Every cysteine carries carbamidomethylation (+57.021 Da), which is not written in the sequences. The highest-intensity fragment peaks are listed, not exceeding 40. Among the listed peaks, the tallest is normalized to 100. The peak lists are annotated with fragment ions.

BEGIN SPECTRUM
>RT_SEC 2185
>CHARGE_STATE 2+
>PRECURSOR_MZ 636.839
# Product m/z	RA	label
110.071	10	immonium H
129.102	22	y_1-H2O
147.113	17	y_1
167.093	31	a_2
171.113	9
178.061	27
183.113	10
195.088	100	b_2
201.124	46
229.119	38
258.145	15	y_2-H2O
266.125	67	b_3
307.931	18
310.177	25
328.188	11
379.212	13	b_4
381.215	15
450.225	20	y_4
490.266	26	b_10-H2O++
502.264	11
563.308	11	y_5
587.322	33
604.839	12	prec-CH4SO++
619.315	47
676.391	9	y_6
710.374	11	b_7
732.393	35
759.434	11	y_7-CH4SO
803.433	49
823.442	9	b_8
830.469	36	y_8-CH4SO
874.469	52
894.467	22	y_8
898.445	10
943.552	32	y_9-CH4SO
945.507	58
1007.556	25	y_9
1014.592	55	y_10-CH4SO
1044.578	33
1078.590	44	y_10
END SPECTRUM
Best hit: GHAIAM(+15.99)LLSSEK, good
Modified residues: oxidation on M6; Backbone bonds with an ion: 7 of 11; Species: Toxoplasma gondii; Precursor neutral mass: 1271.663 Da; Order not fixed by the main ion series: G1-H2, A5-M6, S9-E11
Probable second peptide in the scan: EVVAAALESQQK/2 at m/z 636.84, with b_2 229.119, b_3 328.188, y_6 732.393, y_7 803.433, y_8 874.469, y_9 945.507, y_10 1044.578

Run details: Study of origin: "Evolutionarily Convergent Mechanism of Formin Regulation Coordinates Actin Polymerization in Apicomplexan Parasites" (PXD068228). The sample was sourced from Toxoplasma gondii ME49. The sample: strain: ME49; extract: in-gel tryptic digest. The protein sample was treated with trypsin for digestion. The spectra were recorded on Orbitrap Eclipse.